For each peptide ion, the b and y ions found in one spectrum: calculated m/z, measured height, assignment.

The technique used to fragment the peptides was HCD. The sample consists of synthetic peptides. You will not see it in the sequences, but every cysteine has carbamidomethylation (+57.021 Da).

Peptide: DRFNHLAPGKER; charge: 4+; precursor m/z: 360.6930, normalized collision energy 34
175.119 519 y1
216.632 40 y3++
245.143 20 y4++
272.135 130 b2
293.669 999 y5++
303.175 130 y8+++
304.162 989 y2
329.188 200 y6++
335.656 779 b5++
341.189 10 y9+++
385.730 30 y7++
392.198 420 b6++
419.204 270 b3
427.717 370 b7++
432.257 250 y3
454.259 30 y8++
489.278 679 y4
504.754 20 b9++
533.247 519 b4
586.331 330 y5
657.368 70 y6
670.306 519 b5
770.452 20 y7
783.390 30 b6
854.427 50 b7

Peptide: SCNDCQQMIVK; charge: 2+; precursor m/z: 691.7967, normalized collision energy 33
147.113 709 y1
246.181 759 y2
248.070 999 b2
359.265 340 y3
362.113 40 b3
477.140 240 b4
490.306 420 y4
618.364 280 y5
637.170 50 b5
746.423 220 y6
893.288 50 b7
906.454 440 y7
1021.481 480 y8
1024.328 40 b8
1135.523 929 y9

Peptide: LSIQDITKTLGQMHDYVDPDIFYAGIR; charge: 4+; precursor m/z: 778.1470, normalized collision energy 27
175.119 59 y1
201.123 59 b2
288.203 36 y2
290.166 59 y5++
345.224 297 y3
363.700 119 y6++
416.262 547 y4
420.242 12 y7++
442.266 24 b4
526.282 190 y9++
557.293 36 b5
579.325 999 y5
583.796 12 y10++
687.010 36 b18+++
726.393 928 y6
757.704 24 b20+++
771.425 12 b7
783.919 24 b14++
839.477 131 y7
841.433 36 b15++
922.964 71 b16++
932.794 12 y24+++
954.504 59 y8
970.488 36 y25+++
972.498 155 b17++
1030.012 654 b18++
1051.557 71 y9
1113.651 24 b10
1136.052 904 b20++
1166.584 24 y10
1192.594 333 b21++
1266.128 83 b22++
1298.731 12 b12

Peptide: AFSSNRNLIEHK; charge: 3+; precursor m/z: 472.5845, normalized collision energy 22
219.113 110 b2
284.172 20 y2
306.145 10 b3
413.214 10 y3
512.288 20 y8++
526.298 20 y4
555.804 80 y9++
599.320 999 y10++
672.855 100 y11++

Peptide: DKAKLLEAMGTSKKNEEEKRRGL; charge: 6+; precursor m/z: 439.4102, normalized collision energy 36
132.102 60 y1
222.134 20 b4++
244.129 180 b2
278.676 90 b5++
315.166 160 b3
315.214 699 y5++
334.188 10 b9+++
335.218 110 b6++
345.224 40 y3
379.735 210 y6++
399.740 100 b7++
420.234 50 y10+++
435.258 370 b8++
443.261 100 b4
444.257 270 y7++
462.932 200 y11+++
491.943 579 y12+++
508.778 120 y8++
525.625 280 y13+++
529.289 20 b10++
539.299 380 b15+++
544.632 999 y14+++
556.345 90 b5
565.799 440 y9++
582.314 130 b16+++
588.312 160 y15+++
611.992 80 y16+++
625.328 30 b17+++
629.847 699 y10++
655.006 30 y17+++
669.429 30 b6
693.894 190 y11++
737.410 250 y12++
787.934 30 y13++
798.472 40 b7
808.445 30 b15++
816.445 110 y14++
869.509 40 b8
872.967 10 b16++